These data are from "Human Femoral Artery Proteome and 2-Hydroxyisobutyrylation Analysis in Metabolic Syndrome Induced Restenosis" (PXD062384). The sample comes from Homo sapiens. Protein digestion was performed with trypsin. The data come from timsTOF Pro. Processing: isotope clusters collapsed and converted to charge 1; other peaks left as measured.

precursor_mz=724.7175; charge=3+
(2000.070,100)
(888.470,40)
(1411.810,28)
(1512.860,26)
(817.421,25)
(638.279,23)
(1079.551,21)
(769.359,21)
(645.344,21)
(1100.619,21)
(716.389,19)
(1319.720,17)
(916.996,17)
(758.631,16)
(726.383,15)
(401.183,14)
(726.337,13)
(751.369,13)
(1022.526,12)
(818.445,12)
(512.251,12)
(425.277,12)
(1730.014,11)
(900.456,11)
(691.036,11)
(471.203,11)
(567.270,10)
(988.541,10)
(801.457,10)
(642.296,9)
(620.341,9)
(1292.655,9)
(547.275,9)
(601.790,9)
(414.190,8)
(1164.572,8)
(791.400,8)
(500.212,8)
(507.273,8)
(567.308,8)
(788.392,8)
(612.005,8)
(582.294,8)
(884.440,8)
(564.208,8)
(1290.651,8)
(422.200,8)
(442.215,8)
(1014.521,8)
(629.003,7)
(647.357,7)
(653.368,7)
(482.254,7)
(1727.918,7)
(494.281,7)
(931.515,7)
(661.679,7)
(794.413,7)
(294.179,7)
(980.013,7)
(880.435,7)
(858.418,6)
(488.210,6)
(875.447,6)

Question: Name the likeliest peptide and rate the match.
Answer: {"TAPATMSTPTILVATAVHAYR": "firm, 99%"}

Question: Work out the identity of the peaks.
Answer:
int. PTIL 425.277
y9++ 494.281
b7-H2O 642.296
y5 645.344
y20+++ 691.036
y6 716.389
y7 817.421
b9 858.418
y8 888.470
y10 1100.619
y13 1411.810
y14 1512.860
y19 2000.070